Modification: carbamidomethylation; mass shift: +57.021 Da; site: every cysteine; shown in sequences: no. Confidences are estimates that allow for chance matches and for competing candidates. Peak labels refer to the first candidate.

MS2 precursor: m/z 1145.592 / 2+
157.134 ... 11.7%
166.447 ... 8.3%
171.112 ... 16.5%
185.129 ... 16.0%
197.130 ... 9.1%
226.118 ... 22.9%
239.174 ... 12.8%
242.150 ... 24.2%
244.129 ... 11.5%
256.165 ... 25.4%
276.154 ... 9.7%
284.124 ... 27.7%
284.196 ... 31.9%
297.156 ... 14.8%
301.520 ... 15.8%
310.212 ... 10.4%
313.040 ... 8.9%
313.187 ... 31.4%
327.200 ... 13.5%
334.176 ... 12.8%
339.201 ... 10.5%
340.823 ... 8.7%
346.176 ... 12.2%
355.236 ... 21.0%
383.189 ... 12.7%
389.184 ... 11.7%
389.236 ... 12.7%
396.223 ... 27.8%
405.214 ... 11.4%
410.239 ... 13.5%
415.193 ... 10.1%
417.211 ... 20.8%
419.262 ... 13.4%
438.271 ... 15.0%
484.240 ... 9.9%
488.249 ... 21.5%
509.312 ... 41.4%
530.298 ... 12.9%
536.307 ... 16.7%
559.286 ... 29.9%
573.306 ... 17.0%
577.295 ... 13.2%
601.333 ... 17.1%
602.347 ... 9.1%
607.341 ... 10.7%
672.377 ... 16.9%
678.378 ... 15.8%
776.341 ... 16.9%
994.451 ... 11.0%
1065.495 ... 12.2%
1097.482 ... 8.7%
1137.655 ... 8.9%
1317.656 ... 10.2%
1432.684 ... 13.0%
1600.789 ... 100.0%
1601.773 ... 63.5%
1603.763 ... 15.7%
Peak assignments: 276.154 [y2+ +EK], 389.236 [y3+ +L], 536.307 [y4+ +F], 607.341 [y5+ +A], 678.378 [y6+ +A], 1317.656 [y11+], 1432.684 [y12+ +D], 1600.789 [y14+ +PA], 171.112 [b2+ +VA], 284.196 [b3+ +I], 355.236 [b4+ +A], 509.312 [b6-H2O+], 672.377 [b7-H2O+], 226.118 [internal AAT-H2O], 244.129 [internal AAT], 256.165 [internal AIA], 284.124 [internal PAD], 327.200 [internal AIAA], 383.189 [internal PADV], 484.240 [internal PADVT]
Leading candidate: VAIAATYPADVTEYFAAFLEK
Reliability: almost certain, 99%
Modifications: none; Chemical formula: C109H160N22O32; Calculated mass: 2289.1569 Da; Bonds covered: 11 of 20; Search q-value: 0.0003

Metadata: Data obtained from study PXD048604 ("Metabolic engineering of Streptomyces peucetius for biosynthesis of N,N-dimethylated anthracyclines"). The sample is from Streptomyces peucetius subsp. caesius. The digestion used trypsin. Precursors were fragmented using HCD; instrument: Q Exactive HF.